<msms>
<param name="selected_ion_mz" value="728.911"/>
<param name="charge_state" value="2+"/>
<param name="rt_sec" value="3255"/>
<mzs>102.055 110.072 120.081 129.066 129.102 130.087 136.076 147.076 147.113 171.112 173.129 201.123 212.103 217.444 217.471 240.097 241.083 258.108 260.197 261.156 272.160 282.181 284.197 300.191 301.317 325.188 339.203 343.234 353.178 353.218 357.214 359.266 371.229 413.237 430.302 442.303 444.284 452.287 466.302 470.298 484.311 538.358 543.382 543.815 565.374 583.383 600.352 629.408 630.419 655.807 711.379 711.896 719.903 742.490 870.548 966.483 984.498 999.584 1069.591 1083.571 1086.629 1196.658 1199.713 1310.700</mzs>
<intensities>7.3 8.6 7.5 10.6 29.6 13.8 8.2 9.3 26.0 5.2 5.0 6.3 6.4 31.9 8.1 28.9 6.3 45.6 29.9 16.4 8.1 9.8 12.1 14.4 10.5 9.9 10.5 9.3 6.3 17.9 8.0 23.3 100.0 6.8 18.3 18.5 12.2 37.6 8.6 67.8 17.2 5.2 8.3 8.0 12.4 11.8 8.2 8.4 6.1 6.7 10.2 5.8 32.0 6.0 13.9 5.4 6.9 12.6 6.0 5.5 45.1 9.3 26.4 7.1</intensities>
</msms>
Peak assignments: y1 +K = 147.113, y2 +N = 261.156, y5 +RVL = 629.408, y6 +L = 742.490, y7 +Q = 870.548, y8 +E = 999.584, y9 +S = 1086.629, y9²⁺ = 543.815, y10 +I = 1199.713, y10²⁺ = 600.352, b2 +EQ = 258.108, b8 = 984.498, b9 +V = 1083.571, b10 +L = 1196.658, b11 +N = 1310.700, y1-H2O = 129.102, y1-NH3 = 130.087, y3-NH3 = 357.214, y9-NH3 = 1069.591, b2-H2O = 240.097, b2-NH3 = 241.083, b3-H2O = 353.178, b8-H2O = 966.483, a1 = 102.055, precursor-H2O²⁺ = 719.903
Match: EQISEQLRVLNK
Certainty: 0.99
Other possibilities: nothing close
PTMs: none; Elemental formula: C62H109N19O21; Theoretical neutral mass: 1455.8045 Da; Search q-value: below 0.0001; Measured neutral mass: 1455.807 Da; Residues the ladder does not order: E1-Q2

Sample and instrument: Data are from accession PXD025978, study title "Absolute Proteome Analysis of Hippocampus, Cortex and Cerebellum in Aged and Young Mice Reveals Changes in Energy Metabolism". The origin of the sample is Mus musculus. Conditions of this sample: strain: C57BL/10J; extract: SDS lysate, MED FASP LysC and trypsin digest. Enzyme used for proteolysis: trypsin. How were the spectra acquired? On Q Exactive HF, using HCD.